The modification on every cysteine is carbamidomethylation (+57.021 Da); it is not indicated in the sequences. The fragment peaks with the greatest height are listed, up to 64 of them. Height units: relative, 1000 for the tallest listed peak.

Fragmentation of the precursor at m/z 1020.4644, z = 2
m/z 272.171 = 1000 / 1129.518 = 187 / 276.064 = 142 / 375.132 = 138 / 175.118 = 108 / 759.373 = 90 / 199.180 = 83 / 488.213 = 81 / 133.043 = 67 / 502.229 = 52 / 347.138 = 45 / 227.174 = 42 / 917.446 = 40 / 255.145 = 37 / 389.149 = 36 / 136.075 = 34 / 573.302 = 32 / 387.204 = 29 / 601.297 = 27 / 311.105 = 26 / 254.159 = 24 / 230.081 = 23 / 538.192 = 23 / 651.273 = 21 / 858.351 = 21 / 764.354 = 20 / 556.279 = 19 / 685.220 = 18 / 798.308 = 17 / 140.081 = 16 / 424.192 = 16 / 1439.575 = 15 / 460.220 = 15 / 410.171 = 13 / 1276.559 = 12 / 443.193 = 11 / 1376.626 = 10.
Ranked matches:
- LICDVYM[Oxidation]PDGTPFAGDPR [99%]
Formula: C89H134N22O29S2; Theoretical neutral mass: 2038.9128 Da; Precursor mass error: +0.7 ppm; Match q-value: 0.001; Measured neutral mass: 2038.914 Da
Annotation: 175.12 = y1; 272.17 = y2; 759.37 = y7; 917.45 = y9; 1129.52 = y11; 1276.56 = y12; 227.17 = b2; 387.20 = b3; 502.23 = b4; 601.30 = b5; 764.35 = b6; 254.16 = y2-18; 255.15 = y2-17; 199.18 = a2; 573.30 = a5; 276.06 = int(CD); 311.11 = int(YM[Oxidation]); 375.13 = int(CDV); 389.15 = int(ICD); 410.17 = int(VYM[Oxidation]); 488.21 = int(ICDV); 538.19 = int(CDVY); 133.04 = C(cam) immonium; 136.08 = Y immonium

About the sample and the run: enzyme=trypsin. The mass spectrometer used for acquisition was Q Exactive. Fragments with a clear isotope pattern were recalculated as singly charged ions.